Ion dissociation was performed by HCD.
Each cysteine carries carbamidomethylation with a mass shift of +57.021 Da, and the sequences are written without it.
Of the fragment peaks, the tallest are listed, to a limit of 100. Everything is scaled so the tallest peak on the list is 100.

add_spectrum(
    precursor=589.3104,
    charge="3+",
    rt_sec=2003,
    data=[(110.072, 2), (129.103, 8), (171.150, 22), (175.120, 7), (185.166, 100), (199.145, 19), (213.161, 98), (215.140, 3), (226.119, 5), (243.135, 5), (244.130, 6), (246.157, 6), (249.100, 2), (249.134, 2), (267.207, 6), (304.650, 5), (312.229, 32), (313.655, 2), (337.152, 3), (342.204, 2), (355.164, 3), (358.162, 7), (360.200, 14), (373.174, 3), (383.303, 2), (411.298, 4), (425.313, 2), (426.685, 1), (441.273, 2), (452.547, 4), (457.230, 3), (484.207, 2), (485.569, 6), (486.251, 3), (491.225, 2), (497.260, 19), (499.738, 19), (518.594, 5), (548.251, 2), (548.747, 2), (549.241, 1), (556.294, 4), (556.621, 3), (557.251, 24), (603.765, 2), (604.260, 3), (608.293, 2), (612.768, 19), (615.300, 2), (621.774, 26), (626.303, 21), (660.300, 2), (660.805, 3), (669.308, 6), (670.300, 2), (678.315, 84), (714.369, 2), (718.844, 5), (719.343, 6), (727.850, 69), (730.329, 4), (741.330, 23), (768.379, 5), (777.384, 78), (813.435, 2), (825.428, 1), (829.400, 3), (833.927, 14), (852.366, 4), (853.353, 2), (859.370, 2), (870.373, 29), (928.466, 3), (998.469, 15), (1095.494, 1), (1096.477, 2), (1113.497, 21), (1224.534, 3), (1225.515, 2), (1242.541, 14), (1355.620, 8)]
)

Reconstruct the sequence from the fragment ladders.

The uncharged mass of the precursor at m/z 589.3104 (3+) is 1764.909 Da.

y ions, from the C-terminus, starting at water plus a proton (19.018):
y1 175.120: +156.102 = R
y2 246.157: +71.037 = A
y3 360.200: +114.043 = N
y4 497.260: +137.060 = H
y5 626.303: +129.043 = E
y6 741.330: +115.027 = D
y7 870.373: +129.043 = E
y8 998.469: +128.096 = K
y9 1113.497: +115.028 = D
y10 1242.541: +129.044 = E
y11 1355.620: +113.079 = L/I
The gap from the last y ion to the whole peptide (MH+) is 410.30, which corresponds to a gap, left open

b series, N-terminal residue first, counted from a proton (1.007):
b2 213.161: +212.154 = possibly L/I + V (order not shown)
b3 312.229: +99.068 = V
b4 411.298: +99.069 = V

Together the steps give [212.154]VVLEDKEDEHNAR, with each open stretch written as its mass. L = Leu or Ile.

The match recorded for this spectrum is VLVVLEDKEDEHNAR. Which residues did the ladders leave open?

212.154 Da is VL, whose residues add up to 212.152.
Its calculated mass is 1764.901 Da, and the precursor gives 1764.909.

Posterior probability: 0.99
Peak labels: [(110.072, "imm. H"), (171.150, "internal VV-CO"), (175.120, "y1"), (185.166, "a2"), (199.145, "internal VV"), (213.161, "b2"), (215.140, "internal LE-CO"), (243.135, "internal LE"), (244.130, "internal DK"), (246.157, "y2"), (249.134, "y4++"), (304.650, "y5-H2O++"), (312.229, "b3"), (313.655, "y5++"), (342.204, "internal VLE"), (355.164, "internal EDK-H2O"), (358.162, "internal LED"), (360.200, "y3"), (373.174, "internal EDK"), (383.303, "a4"), (411.298, "b4"), (425.313, "internal LVVL"), (426.685, "y7-H2O++"), (441.273, "internal VVLE"), (457.230, "internal VLED"), (485.569, "y12+++"), (491.225, "y8-NH3++"), (497.260, "y4"), (499.738, "y8++"), (518.594, "y13+++"), (548.251, "y9-H2O++"), (557.251, "y9++"), (608.293, "y5-H2O"), (612.768, "y10-H2O++"), (621.774, "y10++"), (626.303, "y5"), (669.308, "y11-H2O++"), (678.315, "y11++"), (718.844, "y12-H2O++"), (719.343, "y12-NH3++"), (727.850, "y12++"), (741.330, "y6"), (768.379, "y13-H2O++"), (777.384, "y13++"), (833.927, "y14++"), (852.366, "y7-H2O"), (853.353, "y7-NH3"), (870.373, "y7"), (998.469, "y8"), (1095.494, "y9-H2O"), (1096.477, "y9-NH3"), (1113.497, "y9"), (1224.534, "y10-H2O"), (1225.515, "y10-NH3"), (1242.541, "y10"), (1355.620, "y11")]